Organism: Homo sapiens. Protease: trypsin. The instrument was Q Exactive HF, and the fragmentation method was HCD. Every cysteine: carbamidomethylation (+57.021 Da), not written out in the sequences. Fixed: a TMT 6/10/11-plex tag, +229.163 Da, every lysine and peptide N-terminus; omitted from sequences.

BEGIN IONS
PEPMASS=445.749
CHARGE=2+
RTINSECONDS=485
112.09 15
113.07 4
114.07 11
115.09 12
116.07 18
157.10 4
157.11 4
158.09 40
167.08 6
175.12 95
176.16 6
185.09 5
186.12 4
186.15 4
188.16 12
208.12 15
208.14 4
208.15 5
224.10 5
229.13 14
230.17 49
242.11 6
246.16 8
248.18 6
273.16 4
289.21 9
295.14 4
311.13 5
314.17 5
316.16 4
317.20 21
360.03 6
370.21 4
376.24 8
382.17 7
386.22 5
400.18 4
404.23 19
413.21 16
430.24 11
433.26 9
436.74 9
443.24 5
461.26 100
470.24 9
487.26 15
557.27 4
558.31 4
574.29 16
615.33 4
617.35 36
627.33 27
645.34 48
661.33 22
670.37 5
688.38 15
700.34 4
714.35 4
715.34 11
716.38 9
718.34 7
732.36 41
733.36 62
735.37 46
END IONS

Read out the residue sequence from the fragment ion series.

Converting the precursor at m/z 445.749 (2+) to neutral mass gives 889.483 Da.

Start at 19.018 (water plus a proton) and follow the y series from the C-terminus:
y1 175.12: +156.10 = R
y2 246.16: +71.04 = A
y4 430.24: +184.08 = a gap consistent with P + S
y5 487.26: +57.02 = G
y6 574.29: +87.03 = S
Step from the final y ion to the whole peptide (MH+): 316.20 = S with the terminal +229.16

b ladder as read from the N-terminus, with a proton (1.007) as the base:
b1 317.20: +316.19 = S with the terminal +229.16
b2 404.23: +87.03 = S
b3 461.26: +57.03 = G
b4 558.31: +97.05 = P
b5 645.34: +87.03 = S
b6 716.38: +71.04 = A
From the last b ion to the whole peptide (MH+ - H2O): 156.10 = R

matched_peptide = SSGPSAR; calculated_mass = 889.482 Da.

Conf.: 0.99
Assigned peaks:
112.09: imm R-NH3
157.10: int. PS-CO
157.11: y1-H2O
158.09: y1-NH3
167.08: int. PS-H2O
175.12: y1
185.09: int. PS
224.10: int. SGP-H2O
229.13: y2-NH3
230.17: whole tag
242.11: int. SGP
246.16: y2
289.21: a1
316.16: y3-NH3
317.20: b1
376.24: a2
386.22: b2-H2O
404.23: b2
413.21: y4-NH3
430.24: y4
433.26: a3
436.74: parent-H2O 2+
443.24: b3-H2O
461.26: b3
470.24: y5-NH3
487.26: y5
557.27: y6-NH3
558.31: b4
574.29: y6
617.35: a5
627.33: b5-H2O
645.34: b5
688.38: a6
716.38: b6